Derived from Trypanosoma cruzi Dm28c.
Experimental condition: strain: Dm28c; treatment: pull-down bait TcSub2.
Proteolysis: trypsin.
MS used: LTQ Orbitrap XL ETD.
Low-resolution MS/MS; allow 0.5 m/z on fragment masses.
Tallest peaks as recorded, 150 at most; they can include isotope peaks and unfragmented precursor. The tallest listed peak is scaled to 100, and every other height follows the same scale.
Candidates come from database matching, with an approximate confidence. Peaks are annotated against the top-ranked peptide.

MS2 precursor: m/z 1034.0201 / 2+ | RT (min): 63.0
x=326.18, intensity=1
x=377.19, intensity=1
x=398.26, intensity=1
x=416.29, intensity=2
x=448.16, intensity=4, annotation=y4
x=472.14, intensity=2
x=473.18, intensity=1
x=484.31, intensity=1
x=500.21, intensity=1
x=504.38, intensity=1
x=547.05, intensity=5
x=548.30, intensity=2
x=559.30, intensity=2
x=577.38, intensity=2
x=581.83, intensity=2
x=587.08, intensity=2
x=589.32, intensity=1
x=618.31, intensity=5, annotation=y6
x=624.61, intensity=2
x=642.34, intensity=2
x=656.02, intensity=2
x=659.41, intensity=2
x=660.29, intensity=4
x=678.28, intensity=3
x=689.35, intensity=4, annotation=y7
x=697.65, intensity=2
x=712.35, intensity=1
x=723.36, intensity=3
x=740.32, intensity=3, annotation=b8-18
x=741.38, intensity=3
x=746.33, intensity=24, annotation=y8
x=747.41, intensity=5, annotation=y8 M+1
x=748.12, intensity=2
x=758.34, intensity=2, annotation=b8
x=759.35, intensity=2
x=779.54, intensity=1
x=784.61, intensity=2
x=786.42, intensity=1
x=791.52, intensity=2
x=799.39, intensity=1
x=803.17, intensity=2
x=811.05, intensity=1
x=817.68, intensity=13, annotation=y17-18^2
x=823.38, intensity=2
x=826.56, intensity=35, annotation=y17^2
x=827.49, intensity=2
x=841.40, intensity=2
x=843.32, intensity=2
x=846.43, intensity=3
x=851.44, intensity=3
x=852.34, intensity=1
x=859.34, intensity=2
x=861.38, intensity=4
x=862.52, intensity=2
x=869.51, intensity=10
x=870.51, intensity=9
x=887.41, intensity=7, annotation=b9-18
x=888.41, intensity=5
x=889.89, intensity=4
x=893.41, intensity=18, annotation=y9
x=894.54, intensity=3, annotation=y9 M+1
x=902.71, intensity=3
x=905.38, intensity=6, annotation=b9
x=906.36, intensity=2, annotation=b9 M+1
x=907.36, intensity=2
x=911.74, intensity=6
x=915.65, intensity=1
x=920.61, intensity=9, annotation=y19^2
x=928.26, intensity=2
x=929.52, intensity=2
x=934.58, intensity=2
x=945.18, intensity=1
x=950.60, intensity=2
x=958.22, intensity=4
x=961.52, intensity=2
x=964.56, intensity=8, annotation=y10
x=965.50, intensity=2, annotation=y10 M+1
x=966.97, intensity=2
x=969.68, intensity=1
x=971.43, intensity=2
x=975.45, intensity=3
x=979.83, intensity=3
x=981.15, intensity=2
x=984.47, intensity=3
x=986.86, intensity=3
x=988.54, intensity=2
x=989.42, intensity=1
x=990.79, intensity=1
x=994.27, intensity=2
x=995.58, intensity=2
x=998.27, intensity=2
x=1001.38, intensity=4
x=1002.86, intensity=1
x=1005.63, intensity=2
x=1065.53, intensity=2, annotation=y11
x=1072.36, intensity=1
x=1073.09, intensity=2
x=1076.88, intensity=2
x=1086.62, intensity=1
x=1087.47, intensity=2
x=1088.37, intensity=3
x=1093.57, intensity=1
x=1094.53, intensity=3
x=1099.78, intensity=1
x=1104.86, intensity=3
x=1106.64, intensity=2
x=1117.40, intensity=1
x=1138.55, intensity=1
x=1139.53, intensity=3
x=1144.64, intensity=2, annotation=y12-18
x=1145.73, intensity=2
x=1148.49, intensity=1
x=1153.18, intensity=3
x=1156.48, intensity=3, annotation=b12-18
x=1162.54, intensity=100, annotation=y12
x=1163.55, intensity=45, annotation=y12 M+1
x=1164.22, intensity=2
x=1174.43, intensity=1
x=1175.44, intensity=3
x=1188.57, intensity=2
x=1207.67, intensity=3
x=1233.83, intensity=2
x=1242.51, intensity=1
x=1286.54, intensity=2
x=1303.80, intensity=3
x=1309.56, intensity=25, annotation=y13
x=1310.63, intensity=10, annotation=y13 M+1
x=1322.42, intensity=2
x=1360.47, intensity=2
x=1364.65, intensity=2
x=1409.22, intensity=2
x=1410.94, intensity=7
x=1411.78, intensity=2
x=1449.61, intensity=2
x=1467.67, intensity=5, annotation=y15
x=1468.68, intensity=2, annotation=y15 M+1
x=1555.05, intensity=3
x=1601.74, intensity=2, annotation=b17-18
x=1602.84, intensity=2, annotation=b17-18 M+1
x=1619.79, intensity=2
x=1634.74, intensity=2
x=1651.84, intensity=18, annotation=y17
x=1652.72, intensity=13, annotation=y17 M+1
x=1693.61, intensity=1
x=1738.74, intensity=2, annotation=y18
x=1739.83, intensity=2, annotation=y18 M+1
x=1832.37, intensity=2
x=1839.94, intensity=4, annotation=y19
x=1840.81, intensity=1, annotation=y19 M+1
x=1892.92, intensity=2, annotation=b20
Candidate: VQTSPSGTFPTAFGAAVAAMR
Estimated confidence: 99%
Chemical formula: C91H143N25O28S
Calculated monoisotopic mass: 2066.0255 Da
Precursor error: +0.1 ppm
Share of listed intensity explained: 60%
Cleavages seen: 14 of 20
Taxon: Trypanosoma cruzi
Neutral mass: 2066.026 Da
Order taken from the database: V1-Q2, P5-S6, G7-T8, A16-V17, A18-M20